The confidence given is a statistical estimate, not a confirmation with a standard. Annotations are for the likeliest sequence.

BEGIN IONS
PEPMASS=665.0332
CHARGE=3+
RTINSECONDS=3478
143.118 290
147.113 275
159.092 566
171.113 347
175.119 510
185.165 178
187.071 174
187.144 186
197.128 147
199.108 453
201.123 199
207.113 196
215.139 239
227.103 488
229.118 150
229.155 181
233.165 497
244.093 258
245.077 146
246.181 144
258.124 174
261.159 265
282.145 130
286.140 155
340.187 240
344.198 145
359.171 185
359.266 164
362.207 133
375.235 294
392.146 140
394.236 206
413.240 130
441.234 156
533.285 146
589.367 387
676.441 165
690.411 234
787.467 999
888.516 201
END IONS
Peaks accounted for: y1 +R (175.119), y3 +VT (375.235), y5 +TI (589.367), y6 +T (690.411), y7 +P (787.467), y7++ (394.236), y8 +T (888.516), b2 +LF (261.159), b3 +T (362.207), b3-H2O (344.198), a2 (233.165), int TP-CO (171.113), int LT-CO (187.144), int LT-H2O (197.128), int TP (199.108), int VT (201.123), int LT (215.139), int PE (227.103), int AW (258.124), int PEL (340.187), int TAW (359.171), int LTPT (413.240), int PELT (441.234), imm. W (159.092)
Call: LFTAWFPELTPTTIVTR (99%)
Theoretical neutral mass: 1992.0720 Da
Precursor mass error: +2.9 ppm
Matched intensity: 72%
Cleavages seen: 8 of 16
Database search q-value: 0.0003
From protein: Glutathione synthetase (gshB, A0A289G7Z4)
Location: 126-142
Organism: Vibrio anguillarum
Residues the ladder does not order: L1-F2, A4-L9, T13-I14, V15-T16

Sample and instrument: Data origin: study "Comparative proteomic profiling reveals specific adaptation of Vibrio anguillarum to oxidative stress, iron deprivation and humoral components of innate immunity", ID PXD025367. This sample is of Vibrio anguillarum origin. The study examines how the fish pathogen Vibrio anguillarum adapts its proteome to conditions mimicking vibriosis: growth phase, oxidative stress, iron limitation and exposure to salmon serum (complement). Cell pellets and secretomes were profiled by label-free proteomics. Enzymatic digestion was performed using trypsin. MS2 spectra: HCD, acquired on Q Exactive.